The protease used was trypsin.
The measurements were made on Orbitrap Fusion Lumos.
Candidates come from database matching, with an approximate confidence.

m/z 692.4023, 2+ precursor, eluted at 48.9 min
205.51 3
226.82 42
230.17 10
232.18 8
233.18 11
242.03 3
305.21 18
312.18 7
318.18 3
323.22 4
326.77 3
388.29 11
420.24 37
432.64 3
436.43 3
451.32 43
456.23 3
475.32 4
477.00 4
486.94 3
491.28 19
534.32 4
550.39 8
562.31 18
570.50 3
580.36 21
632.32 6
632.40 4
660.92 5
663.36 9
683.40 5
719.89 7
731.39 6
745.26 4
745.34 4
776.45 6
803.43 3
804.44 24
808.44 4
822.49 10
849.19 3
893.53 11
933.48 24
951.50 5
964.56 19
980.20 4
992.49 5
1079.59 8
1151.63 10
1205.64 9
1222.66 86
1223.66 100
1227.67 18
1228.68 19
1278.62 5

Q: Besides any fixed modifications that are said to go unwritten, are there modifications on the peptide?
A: Yes, a TMTpro tag on the N-terminus and a TMTpro tag on K7.

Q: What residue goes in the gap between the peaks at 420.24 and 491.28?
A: A gap of 71.04 fits alanine (A), residue mass 71.04.

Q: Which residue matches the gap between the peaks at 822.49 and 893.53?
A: Gap 71.04: alanine (A), residue mass 71.04.

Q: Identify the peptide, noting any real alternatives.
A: [TMTpro]-DAAELEK[TMTpro] 0.99

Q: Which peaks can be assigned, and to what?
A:
451.32,y1
580.36,y2
822.49,y4
893.53,y5
964.56,y6
420.24,b1
491.28,b2
562.31,b3
804.44,b5
933.48,b6
534.32,a3
776.45,a5
683.40,prec-H2O^2
305.21,intact tag

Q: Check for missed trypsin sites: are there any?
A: No.